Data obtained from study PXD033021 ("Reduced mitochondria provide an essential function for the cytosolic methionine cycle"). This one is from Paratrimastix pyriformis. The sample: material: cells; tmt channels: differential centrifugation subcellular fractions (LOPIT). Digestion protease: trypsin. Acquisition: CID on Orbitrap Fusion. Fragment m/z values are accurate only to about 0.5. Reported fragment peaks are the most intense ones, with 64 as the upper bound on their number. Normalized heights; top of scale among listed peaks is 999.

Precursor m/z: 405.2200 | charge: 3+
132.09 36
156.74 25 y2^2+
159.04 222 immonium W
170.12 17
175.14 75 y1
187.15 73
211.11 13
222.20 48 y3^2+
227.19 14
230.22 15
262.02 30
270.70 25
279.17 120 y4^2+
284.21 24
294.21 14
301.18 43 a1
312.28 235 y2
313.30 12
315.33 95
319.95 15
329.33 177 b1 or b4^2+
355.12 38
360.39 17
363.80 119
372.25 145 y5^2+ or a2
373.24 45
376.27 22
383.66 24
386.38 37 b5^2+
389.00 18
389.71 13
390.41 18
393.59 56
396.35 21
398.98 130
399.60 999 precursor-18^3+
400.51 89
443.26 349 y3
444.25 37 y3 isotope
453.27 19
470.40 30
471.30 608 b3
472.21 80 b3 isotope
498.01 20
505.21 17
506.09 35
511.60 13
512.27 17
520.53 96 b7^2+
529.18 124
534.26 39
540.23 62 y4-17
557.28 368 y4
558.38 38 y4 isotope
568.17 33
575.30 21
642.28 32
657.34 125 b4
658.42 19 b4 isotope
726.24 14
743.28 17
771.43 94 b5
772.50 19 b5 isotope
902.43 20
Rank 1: [+229.1629]-VAAWNMHR
ID confidence: confident
Modified residues: a TMT 6/10/11-plex tag on the N-terminus; Chemical formula: C51[13C]4H85N16[15N]O12S; Matched intensity: 74%; Cleavages seen: 5 of 7; Precursor neutral mass: 1212.638 Da